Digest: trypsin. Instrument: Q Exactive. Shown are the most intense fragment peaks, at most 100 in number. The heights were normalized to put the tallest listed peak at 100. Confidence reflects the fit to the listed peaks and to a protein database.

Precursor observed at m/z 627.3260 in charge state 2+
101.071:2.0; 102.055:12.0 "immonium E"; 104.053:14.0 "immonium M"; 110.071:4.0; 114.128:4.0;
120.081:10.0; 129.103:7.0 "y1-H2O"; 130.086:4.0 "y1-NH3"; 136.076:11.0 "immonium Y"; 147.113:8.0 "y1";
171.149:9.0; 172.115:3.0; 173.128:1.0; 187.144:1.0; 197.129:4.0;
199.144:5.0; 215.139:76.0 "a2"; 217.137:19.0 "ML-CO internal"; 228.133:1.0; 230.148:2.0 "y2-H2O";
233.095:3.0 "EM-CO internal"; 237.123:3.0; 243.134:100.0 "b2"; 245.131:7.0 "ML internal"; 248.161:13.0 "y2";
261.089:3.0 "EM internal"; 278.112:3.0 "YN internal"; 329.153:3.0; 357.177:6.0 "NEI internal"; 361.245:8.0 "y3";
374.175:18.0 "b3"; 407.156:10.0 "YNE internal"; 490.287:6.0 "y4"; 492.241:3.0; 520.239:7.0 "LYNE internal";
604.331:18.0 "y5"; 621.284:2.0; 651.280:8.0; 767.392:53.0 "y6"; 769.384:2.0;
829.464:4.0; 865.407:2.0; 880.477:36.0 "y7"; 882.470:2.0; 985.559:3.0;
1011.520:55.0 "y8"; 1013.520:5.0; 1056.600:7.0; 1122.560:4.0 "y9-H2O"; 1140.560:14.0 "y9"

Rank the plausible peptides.
LEMLYNEITK
Confidence: almost certain